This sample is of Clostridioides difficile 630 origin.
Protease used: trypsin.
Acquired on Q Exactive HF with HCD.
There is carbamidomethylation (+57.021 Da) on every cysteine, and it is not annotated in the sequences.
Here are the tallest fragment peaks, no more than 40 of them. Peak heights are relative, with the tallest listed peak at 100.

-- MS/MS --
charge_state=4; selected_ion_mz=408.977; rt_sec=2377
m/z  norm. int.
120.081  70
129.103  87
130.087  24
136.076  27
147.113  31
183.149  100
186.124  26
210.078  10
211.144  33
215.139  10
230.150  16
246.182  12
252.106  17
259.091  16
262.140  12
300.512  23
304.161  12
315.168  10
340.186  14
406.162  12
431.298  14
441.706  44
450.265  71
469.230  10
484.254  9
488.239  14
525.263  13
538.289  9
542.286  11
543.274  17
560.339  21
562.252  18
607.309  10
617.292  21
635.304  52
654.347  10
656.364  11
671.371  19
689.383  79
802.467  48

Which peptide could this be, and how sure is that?
TKEEFVPLEEGKVK (0.99)

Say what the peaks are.
120.081 is imm F | 129.103 is y1-H2O | 130.087 is y1-NH3 | 147.113 is y1 | 183.149 is int. PL-CO | 186.124 is int. GK | 211.144 is int. PL | 230.150 is b2 | 246.182 is y2 | 259.091 is int. EE | 300.512 is y8 3+ | 315.168 is int. EGK | 340.186 is int. PLE | 406.162 is int. EEF | 431.298 is y4 | 450.265 is y8 2+ | 469.230 is int. PLEE | 488.239 is b4 | 560.339 is y5 | 607.309 is a5 | 617.292 is b5-H2O | 635.304 is b5 | 654.347 is int. PLEEGK | 671.371 is y6-H2O | 689.383 is y6 | 802.467 is y7